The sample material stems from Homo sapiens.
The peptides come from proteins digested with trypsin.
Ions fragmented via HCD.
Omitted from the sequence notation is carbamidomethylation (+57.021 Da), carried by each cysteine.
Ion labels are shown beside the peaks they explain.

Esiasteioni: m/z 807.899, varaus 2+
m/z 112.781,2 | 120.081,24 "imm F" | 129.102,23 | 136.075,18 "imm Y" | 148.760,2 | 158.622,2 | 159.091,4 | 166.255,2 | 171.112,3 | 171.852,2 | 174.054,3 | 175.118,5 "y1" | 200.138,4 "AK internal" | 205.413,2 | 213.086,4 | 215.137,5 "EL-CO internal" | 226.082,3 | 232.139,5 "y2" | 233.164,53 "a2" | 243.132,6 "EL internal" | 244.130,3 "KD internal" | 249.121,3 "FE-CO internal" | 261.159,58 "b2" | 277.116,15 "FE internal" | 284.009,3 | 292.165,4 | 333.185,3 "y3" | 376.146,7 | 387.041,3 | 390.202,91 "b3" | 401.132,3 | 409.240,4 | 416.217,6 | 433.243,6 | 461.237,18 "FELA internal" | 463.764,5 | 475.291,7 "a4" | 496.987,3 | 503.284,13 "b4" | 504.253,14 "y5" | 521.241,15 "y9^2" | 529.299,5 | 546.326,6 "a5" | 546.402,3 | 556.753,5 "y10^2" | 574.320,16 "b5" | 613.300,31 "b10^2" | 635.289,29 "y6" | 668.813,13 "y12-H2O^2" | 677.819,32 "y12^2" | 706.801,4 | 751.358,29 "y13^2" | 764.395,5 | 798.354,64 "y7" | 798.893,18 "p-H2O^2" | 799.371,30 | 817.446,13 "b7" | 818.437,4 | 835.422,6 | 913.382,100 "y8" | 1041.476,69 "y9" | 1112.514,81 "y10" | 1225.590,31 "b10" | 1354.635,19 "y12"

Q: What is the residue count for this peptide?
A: Its length is 14 residues.

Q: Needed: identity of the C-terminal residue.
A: R (arginine).

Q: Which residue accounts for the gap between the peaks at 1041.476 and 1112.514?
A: Subtraction gives 71.038, which matches the residue mass of alanine (A) (71.037).

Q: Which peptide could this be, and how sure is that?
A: LFELAKDYMNGTGR
Match probability: 0.99
Alternatives: nothing close